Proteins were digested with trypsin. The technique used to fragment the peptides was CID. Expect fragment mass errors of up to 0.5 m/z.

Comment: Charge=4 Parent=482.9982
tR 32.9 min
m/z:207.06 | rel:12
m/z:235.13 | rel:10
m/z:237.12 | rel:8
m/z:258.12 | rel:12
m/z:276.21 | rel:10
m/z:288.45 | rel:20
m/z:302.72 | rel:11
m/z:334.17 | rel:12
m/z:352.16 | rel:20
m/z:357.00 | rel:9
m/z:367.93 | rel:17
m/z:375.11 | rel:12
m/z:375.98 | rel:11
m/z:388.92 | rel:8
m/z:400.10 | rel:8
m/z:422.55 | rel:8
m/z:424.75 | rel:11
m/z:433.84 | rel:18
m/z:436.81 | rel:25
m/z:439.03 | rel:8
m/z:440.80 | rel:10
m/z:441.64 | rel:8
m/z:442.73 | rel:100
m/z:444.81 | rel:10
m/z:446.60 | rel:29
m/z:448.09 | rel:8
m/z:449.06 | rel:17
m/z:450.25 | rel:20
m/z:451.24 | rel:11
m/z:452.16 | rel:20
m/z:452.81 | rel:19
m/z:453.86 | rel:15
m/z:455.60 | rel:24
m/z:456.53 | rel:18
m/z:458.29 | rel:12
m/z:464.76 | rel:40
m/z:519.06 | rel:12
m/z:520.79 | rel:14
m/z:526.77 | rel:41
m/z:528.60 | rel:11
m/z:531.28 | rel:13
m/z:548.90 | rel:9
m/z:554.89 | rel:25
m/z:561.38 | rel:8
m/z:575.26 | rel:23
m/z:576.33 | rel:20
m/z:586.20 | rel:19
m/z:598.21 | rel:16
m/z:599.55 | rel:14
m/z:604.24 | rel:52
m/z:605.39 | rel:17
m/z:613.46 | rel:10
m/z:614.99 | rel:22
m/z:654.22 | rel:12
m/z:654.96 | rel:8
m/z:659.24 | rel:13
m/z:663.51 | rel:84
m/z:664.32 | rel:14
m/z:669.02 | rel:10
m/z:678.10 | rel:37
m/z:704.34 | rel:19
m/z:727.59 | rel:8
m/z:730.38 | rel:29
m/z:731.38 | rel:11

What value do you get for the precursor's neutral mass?
1927.964 Da. Working: subtract the proton mass 1.00728 from the m/z, then multiply by 4.

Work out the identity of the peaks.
{"y2 +EK": 276.21, "y3 +V": 375.11, "y5 +VT": 575.26, "y6 +E": 704.34, "y11^2+": 614.99, "y12^2+ +P": 663.51, "y12^3+": 442.73, "y14^3+ +DH": 526.77, "b2 +HV": 237.12, "b3 +D": 352.16, "b5 +DH": 604.24, "b5^2+": 302.72, "b10^2+": 548.90, "b11^2+ +E": 613.46, "b12^2+ +E": 678.10, "b13^2+ +V": 727.59, "b3-H2O": 334.17, "b5-H2O": 586.20, "b5 iso1": 605.39}

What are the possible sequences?
  HVDDHPPKAVEEVTVEK, firm, 99%

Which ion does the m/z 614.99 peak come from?
m/z 614.99 is identified as y11^2+, representing the last 11 residues (PKAVEEVTVEK), charge 2+.

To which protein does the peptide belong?
Tight junction protein 1 (Tjp1, P39447, Mus musculus), residues 358 to 374.